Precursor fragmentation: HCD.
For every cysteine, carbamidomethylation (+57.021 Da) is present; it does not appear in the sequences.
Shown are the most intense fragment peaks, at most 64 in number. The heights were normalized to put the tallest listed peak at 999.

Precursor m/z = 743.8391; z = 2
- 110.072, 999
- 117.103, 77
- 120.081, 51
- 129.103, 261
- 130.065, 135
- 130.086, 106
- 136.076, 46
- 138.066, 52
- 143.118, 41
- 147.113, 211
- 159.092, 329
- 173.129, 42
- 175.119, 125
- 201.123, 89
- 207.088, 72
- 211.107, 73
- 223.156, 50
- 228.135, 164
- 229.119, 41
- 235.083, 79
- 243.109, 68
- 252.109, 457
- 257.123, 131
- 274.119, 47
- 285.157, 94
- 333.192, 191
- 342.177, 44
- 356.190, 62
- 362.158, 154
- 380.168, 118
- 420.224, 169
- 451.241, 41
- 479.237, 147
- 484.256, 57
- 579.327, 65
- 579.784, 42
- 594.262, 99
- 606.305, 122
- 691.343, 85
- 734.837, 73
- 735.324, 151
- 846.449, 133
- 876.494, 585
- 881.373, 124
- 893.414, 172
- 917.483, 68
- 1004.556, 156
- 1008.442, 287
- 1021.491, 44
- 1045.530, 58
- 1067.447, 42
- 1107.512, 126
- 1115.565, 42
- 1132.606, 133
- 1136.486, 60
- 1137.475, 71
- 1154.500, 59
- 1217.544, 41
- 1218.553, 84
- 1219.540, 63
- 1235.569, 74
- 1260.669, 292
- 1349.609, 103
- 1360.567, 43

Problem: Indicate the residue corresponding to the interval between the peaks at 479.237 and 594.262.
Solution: The gap equals 115.025 and corresponds to asparagine (N) with deamidation, which has a residue mass of 115.027.

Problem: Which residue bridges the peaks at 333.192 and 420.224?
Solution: The gap comes to 87.032. The residue that fits is serine (S), residue mass 87.032.

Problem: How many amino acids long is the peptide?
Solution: The peptide is 12 residues long.

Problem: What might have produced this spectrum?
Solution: HNQVN[+0.9840]GTEWSWK [confident]

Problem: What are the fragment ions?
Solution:
ion	m/z
y1	147.113
y2	333.192
y3	420.224
y4	606.305
y7	893.414
y8	1008.442
y9	1107.512
y10	1235.569
y11	1349.609
b2	252.109
b3	380.168
b4	479.237
b5	594.262
b8	881.373
b9	1067.447
y1-H2O	129.103
y1-NH3	130.086
y10-NH3	1218.553
b2-NH3	235.083
b3-H2O	362.158
b10-H2O	1136.486
a4	451.241
p-H2O²⁺	734.837
p-NH3²⁺	735.324
QV internal	228.135
NQ internal	243.109
WS internal	274.119
NQV internal	342.177
immonium H	110.072
immonium W	159.092

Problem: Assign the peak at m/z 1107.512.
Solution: The peak at m/z 1107.512 is the ion y9, which here means the last 9 residues (VNGTEWSWK), charge 1+.

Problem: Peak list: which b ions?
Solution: b2, b3, b4, b5, b8 and b9.